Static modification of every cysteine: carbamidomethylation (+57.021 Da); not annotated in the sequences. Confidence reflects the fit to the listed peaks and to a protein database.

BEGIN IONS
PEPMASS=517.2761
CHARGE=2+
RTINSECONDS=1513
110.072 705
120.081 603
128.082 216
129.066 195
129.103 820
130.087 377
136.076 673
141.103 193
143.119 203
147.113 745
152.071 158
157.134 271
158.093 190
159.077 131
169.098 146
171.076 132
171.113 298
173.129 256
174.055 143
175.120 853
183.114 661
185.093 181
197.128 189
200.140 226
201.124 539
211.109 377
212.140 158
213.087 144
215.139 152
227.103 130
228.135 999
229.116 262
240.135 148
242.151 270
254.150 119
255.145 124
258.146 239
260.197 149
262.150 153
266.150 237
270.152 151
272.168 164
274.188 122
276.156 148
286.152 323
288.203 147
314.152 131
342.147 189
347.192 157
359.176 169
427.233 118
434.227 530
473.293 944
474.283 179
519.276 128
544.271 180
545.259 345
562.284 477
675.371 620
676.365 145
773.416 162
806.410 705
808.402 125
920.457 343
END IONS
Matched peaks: 147.113: y1 +K, 276.156: y2 +E, 347.192: y3 +A, 434.227: y4 +S, 562.284: y5 +Q, 675.371: y6 +L, 806.410: y7 +M, 920.457: y8 +N, 228.135: b2 +LN, 359.176: b3 +M, 129.103: y1-18, 130.087: y1-17, 258.146: y2-18, 544.271: y5-18, 545.259: y5-17, 211.109: b2-17, 342.147: b3-17, 200.140: a2
Peptide matches:
  LNMLQSAEK | 99%
Molecular formula: C43H76N12O15S | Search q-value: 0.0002 | Measured neutral mass: 1032.538 Da | Residues whose order the peaks leave open: none

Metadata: Enzyme used for proteolysis: trypsin. Instrument and fragmentation method: Q Exactive HF-X, HCD.